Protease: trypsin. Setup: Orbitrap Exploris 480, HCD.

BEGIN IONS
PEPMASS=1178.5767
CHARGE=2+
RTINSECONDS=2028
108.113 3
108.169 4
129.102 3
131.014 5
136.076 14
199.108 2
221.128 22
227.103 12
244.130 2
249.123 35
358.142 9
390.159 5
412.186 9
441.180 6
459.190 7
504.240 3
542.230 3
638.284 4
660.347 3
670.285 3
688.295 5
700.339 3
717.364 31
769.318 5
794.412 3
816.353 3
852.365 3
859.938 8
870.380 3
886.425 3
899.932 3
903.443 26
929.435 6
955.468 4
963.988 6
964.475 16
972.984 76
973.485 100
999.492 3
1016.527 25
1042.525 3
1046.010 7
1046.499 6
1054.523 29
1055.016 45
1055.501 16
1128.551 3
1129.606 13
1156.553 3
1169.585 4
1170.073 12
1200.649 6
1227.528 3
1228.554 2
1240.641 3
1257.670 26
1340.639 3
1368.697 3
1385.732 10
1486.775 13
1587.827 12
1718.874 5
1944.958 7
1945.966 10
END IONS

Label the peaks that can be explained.
504.240 y4; 660.347 y5 +R; 717.364 y6 +G; 903.443 y7 +W; 1016.527 y8 +L; 1129.606 y9 +I; 1200.649 y10 +A; 1257.670 y11 +G; 1385.732 y12 +Q; 1486.775 y13 +T; 1587.827 y14 +T; 794.412 y14^2; 1718.874 y15 +M; 859.938 y15^2; 1944.958 y17 +PE; 972.984 y17^2; 1054.523 y18^2 +Y; 249.123 b2 +TF; 412.186 b3 +Y; 638.284 b5 +PE; 769.318 b6 +M; 870.380 b7 +T; 1227.528 b11; 129.102 y1-18; 700.339 y6-17; 886.425 y7-17; 999.492 y8-17; 1240.641 y11-17; 1368.697 y12-17; 963.988 y17-18^2; 964.475 y17-17^2; 1046.010 y18-17^2; 852.365 b7-18; 221.128 a2; 1170.073 p-17^2; 199.108 int PE-28; 227.103 int PE; 358.142 int PEM; 459.190 int PEMT; 688.295 int PEMTTQ; 136.076 immonium Y; 973.485 y17^2 M+1; 1055.016 y18^2 M+1; 1945.966 y17 M+1

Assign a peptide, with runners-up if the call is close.
TFYPEMTTQGAILWGRNNEK
Confidence in the match: 0.99

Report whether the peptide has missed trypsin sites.
1 (after R16).